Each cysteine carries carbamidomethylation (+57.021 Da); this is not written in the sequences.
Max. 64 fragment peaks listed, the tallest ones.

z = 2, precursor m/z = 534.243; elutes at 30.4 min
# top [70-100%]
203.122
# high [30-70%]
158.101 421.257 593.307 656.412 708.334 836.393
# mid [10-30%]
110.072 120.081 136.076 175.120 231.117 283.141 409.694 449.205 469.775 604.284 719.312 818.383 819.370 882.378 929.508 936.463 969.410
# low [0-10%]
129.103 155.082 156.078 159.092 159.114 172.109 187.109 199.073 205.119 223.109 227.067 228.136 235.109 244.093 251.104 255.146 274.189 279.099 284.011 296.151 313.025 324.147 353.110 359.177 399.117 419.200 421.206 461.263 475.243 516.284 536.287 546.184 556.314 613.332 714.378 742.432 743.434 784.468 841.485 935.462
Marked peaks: 120.081 imm. F, 175.120 y1, 203.122 a2, 228.136 internal-VQ, 231.117 b2, 244.093 internal-QD, 274.189 y2, 359.177 b3, 409.694 y7-18^2+, 421.257 y3, 536.287 y4, 593.307 y5, 708.334 y6, 818.383 y7-18, 819.370 y7-17, 836.393 y7, 935.462 y8, 936.463 y8 13C
Peptide call: MVQDGDFVR at M+1
Certainty: very likely, 90%
Modified residues: none
Chemical formula: C45H71N13O15S
Theoretical neutral mass: 1065.4913 Da
Share of listed intensity explained: 53%
Protein: Peptidyl-prolyl cis-trans isomerase FKBP10 (FKBP10, Q96AY3)
Protein positions: 170-178
Protein's organism: Homo sapiens
Order not shown by the fragments: none

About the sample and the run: Species: Homo sapiens. The proteins underwent trypsin digestion. The experiment used HCD for fragmentation.